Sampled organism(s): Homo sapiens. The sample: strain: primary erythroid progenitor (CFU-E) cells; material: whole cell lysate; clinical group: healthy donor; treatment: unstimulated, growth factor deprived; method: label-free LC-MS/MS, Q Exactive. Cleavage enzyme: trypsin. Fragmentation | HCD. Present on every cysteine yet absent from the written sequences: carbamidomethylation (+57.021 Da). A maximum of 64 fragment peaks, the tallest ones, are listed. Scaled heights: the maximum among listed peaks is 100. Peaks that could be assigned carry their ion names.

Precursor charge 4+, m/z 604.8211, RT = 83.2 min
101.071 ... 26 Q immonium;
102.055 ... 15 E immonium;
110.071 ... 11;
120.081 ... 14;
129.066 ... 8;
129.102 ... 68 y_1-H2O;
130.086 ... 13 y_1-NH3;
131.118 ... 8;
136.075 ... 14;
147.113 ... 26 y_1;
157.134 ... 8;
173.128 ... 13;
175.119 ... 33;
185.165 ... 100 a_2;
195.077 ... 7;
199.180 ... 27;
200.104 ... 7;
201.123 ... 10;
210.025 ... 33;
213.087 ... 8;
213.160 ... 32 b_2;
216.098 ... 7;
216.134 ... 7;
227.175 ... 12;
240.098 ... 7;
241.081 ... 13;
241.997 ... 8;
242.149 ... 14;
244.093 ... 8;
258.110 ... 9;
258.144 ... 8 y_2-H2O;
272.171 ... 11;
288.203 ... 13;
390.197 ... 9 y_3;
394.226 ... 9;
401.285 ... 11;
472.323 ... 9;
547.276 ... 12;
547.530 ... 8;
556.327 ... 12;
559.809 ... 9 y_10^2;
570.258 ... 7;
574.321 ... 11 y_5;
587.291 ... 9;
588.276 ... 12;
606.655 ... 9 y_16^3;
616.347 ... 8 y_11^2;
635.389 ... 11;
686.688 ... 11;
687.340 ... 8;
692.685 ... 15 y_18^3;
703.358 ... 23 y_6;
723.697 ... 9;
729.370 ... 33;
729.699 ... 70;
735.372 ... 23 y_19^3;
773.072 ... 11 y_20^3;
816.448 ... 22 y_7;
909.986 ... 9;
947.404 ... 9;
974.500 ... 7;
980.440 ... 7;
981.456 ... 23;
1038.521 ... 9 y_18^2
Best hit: VLQEESQNKEISSKIEALNEK
Est. probability: 0.99
Modifications: none
Formula: C102H174N28O39
Precursor mass error: +2.5 ppm
Share of listed intensity explained: 42%
Cleavages seen: 11 of 20
Source protein: Spectrin alpha chain, erythrocytic 1 (SPTA1, P02549)
Position in protein: 1889-1909
Taxon: Homo sapiens
Stretches of unproven order: S6-E10, S12-K14, A17-L18, N19-E20